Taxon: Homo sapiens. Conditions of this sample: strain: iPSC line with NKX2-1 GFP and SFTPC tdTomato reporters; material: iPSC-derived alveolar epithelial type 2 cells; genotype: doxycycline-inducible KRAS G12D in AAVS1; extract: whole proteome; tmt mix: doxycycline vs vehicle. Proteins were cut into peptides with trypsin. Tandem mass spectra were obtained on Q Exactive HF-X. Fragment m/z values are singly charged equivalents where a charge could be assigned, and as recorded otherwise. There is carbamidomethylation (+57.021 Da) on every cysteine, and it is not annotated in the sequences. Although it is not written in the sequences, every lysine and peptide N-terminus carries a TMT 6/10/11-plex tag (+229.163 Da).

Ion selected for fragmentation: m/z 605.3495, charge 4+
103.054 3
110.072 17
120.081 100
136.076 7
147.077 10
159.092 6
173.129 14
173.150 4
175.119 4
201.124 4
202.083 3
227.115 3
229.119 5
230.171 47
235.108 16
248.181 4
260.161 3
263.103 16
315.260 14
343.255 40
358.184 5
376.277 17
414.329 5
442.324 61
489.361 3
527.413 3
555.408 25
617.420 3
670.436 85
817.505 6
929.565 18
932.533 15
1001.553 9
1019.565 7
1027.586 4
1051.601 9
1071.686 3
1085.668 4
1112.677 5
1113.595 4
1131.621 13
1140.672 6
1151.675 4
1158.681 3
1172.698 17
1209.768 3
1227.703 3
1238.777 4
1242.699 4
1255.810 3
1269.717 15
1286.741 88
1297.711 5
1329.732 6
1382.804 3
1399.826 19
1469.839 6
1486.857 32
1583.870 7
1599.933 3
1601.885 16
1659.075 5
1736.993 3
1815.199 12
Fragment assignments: y1 at 147.077 | y2 at 260.161 | y3 at 617.420 | y6 at 929.565 | y7 at 1085.668 | y8 at 1172.698 | y9 at 1286.741 | y10 at 1399.826 | y11 at 1486.857 | y12 at 1601.885 | b1 at 343.255 | b2 at 442.324 | b3 at 555.408 | b4 at 670.436 | b5 at 817.505 | b6 at 932.533 | b7 at 1019.565 | y9-17 at 1269.717 | y10-17 at 1382.804 | y11-17 at 1469.839 | y12-18 at 1583.870 | b7-18 at 1001.553 | a1 at 315.260 | a2 at 414.329 | a3 at 527.413 | int SI-28 at 173.129 | int SI at 201.124 | int NS at 202.083 | int ID at 229.119 | int DF-28 at 235.108 | int DF at 263.103 | int NSR at 358.184 | immonium F at 120.081 | tag ion at 230.171
First choice: IVIDFDSINSRPSQKLQ (prob. 99%)
Chemical formula: C102[13C]8H182N26[15N]2O32
Mass error: +0.2 ppm
Share of listed intensity explained: 81%
Bond coverage: 14 of 16
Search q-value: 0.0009
Protein: Deoxycytidylate deaminase (DCTD, P32321)
Residues: 162-178
Taxon: Homo sapiens